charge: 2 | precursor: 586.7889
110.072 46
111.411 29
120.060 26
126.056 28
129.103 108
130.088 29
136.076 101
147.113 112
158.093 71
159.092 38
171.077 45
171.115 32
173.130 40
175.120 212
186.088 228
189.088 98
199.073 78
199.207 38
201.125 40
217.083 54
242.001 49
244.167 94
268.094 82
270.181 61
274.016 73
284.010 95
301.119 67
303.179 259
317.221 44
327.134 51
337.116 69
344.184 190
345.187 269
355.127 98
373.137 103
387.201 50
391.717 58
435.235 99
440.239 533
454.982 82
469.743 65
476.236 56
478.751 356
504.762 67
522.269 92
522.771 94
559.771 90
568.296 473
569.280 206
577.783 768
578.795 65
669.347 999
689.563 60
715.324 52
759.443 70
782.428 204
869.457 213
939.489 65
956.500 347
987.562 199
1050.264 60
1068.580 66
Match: Q[Deamidated]SSSLTQHQR
Estimated confidence: 0.99
Mods: deamidation on Q1
Molecular formula: C46H77N17O19
Error: +4.3 ppm
Residues the ladder does not order: none
Fragment annotation: Imm-H at 110.07, y1-NH3 at 158.09, internal SL-CO at 173.13, y1 at 175.12, a2 at 189.09, b2-H2O at 199.07, internal SL at 201.13, b2 at 217.08, y2 at 303.18, b4-H2O at 373.14, y6++ at 391.72, y7++ at 435.24, y3 at 440.24, y8-H2O++ at 469.74, y8++ at 478.75, y9++ at 522.27, y9++ 13C at 522.77, y4 at 568.30, parent-H2O++ at 577.78, y5 at 669.35, b7-H2O at 715.32, y6 at 782.43, y7 at 869.46, y8 at 956.50

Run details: Material from Homo sapiens was analysed. The fragments were produced by HCD.